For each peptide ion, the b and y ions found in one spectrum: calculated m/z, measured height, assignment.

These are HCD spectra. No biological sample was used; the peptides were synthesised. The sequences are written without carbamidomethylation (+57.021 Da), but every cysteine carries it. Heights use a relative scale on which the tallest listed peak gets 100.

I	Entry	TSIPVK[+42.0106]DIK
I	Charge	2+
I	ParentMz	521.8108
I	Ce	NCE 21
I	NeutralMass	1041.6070
peak_mz | I(rel) | Ion
147.113 | 1 | y1
189.087 | 9 | b2
260.197 | 2 | y2
302.171 | 10 | b3
371.229 | 28 | y6²⁺
427.771 | 15 | y7²⁺
545.329 | 1 | y4
644.398 | 1 | y5
741.451 | 100 | y6
854.535 | 6 | y7

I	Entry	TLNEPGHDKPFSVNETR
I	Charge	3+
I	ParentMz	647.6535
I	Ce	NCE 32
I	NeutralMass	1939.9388
peak_mz | I(rel) | Ion
175.119 | 24 | y1
215.139 | 26 | b2
276.167 | 10 | y2
329.182 | 12 | b3
458.225 | 5 | b4
475.241 | 7 | y8²⁺
519.252 | 12 | y4
539.288 | 5 | y9²⁺
612.299 | 5 | b6
618.321 | 5 | y5
665.331 | 10 | y11²⁺
693.842 | 7 | y12²⁺
705.353 | 19 | y6
742.368 | 100 | y13²⁺
806.889 | 5 | y14²⁺
852.421 | 10 | y7
863.911 | 55 | y15²⁺
920.453 | 5 | y16²⁺
949.474 | 45 | y8
992.480 | 2 | b9
1077.569 | 12 | y9
1192.596 | 7 | y10

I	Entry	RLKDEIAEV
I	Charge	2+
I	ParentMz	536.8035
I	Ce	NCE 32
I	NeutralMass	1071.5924
peak_mz | I(rel) | Ion
118.086 | 19 | y1
247.129 | 17 | y2
257.161 | 4 | b4²⁺
270.192 | 7 | b2
318.166 | 9 | y3
321.682 | 7 | b5²⁺
378.224 | 13 | b6²⁺
398.287 | 9 | b3
413.743 | 19 | b7²⁺
478.264 | 57 | b8²⁺
513.314 | 32 | b4
642.357 | 71 | b5
755.441 | 61 | b6
826.478 | 100 | b7
955.521 | 44 | b8

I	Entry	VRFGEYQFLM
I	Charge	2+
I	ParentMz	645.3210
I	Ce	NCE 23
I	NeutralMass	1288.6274
peak_mz | I(rel) | Ion
150.058 | 21 | y1
256.177 | 5 | b2
263.142 | 34 | y2
410.211 | 9 | y3
440.719 | 22 | b7²⁺
514.253 | 87 | b8²⁺
538.269 | 2 | y4
570.795 | 50 | b9²⁺
589.309 | 6 | b5
701.333 | 1 | y5
752.373 | 7 | b6
880.431 | 51 | b7
1027.500 | 100 | b8
1034.465 | 4 | y8
1140.584 | 28 | b9

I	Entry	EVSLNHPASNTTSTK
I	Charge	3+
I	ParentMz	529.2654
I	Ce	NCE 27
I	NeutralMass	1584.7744
peak_mz | I(rel) | Ion
147.113 | 1 | y1
229.118 | 4 | b2
248.160 | 2 | y2
335.193 | 2 | y3
436.240 | 4 | y4
453.730 | 6 | y9²⁺
522.259 | 10 | y10²⁺
537.288 | 4 | y5
579.281 | 44 | y11²⁺
635.823 | 20 | y12²⁺
651.331 | 3 | y6
679.339 | 100 | y13²⁺
680.336 | 8 | b6
728.873 | 3 | y14²⁺
738.363 | 3 | y7
809.400 | 2 | y8
906.453 | 27 | y9
1043.512 | 1 | y10